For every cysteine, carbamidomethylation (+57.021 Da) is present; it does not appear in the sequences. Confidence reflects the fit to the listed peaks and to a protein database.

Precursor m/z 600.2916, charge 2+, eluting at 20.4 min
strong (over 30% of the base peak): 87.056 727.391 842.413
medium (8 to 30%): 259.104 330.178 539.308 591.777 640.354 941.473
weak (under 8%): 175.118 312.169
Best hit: GSNVDSTHQVR
ID confidence: firm
Lower-ranked matches: nothing close
Mods: none | Calculated mass: 1198.5691 Da | Error: -0.3 ppm | Explained intensity: 97% | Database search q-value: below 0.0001 | Neutral mass: 1198.569 Da | Order taken from the database: G1-N3, H8-V10
Fragment annotation: [(87.056, "Imm-N"), (175.118, "y1"), (259.104, "b3"), (312.169, "y5-17^2"), (539.308, "y4"), (591.777, "parent-17^2"), (640.354, "y5"), (727.391, "y6"), (842.413, "y7"), (941.473, "y8")]

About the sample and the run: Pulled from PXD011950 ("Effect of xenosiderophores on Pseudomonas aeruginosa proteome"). In terms of species, the sample is from Pseudomonas aeruginosa PAO1. Conditions of this sample: strain: PAO1; material: cell lysate; medium: iron-starvation medium. Proteins were cut into peptides with trypsin. Spectra were acquired on Q Exactive.